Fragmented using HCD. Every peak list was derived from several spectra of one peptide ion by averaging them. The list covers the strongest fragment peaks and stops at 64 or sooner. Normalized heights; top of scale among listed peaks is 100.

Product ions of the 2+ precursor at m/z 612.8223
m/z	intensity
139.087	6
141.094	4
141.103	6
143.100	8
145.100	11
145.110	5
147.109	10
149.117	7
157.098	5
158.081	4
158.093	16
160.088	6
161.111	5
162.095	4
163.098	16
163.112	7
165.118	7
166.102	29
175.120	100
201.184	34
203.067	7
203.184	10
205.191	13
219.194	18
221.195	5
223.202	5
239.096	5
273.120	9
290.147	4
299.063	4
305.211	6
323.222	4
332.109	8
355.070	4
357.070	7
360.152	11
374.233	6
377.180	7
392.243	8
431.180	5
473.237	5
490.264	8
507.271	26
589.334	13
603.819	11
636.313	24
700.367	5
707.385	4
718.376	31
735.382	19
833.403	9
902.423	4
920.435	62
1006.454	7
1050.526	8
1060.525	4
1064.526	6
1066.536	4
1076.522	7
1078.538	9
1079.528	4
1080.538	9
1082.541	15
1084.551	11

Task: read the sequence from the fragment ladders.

The precursor ion at m/z 612.8223 carries charge 2+, so its neutral mass is 1223.630 Da.

Start at 19.018 (water plus a proton) and follow the y series from the C-terminus:
y1 175.120: +156.102 = R
y2 290.147: +115.027 = D
y3 377.180: +87.033 = S
y4 490.264: +113.084 = L/I
y5 589.334: +99.070 = V
y6 718.376: +129.042 = E
y7 833.403: +115.027 = D
What is left from the last y ion to MH+: 391.23 = S with the terminal +304.21

b series, read from the N-terminus, beginning at a proton (1.007):
b1 392.243: +391.236 = S with the terminal +304.21
b2 507.271: +115.028 = D
b3 636.313: +129.042 = E
b4 735.382: +99.069 = V
b? 1050.526: +315.144 = an unread stretch
MH+ less water exceeds the last b ion by 156.10, corresponding to R

Spectrum assigned to [+304.2054]-SDEVLSDR (calc. 1223.630 Da). The steps do not tell L from I, so the letters chosen there are not shown by the ladders.

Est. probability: 99%
Ions assigned: y1-NH3 158.093, y1 175.120, internal SD 203.067, y2-NH3 273.120, y2 290.147, tag ion 305.211, y3-NH3 360.152, y3 377.180, b1 392.243, y4-NH3 473.237, y4 490.264, b2 507.271, y5 589.334, precursor-H2O^2 603.819, b3 636.313, y6-H2O 700.367, a4 707.385, y6 718.376, b4 735.382, y7 833.403, b7 1050.526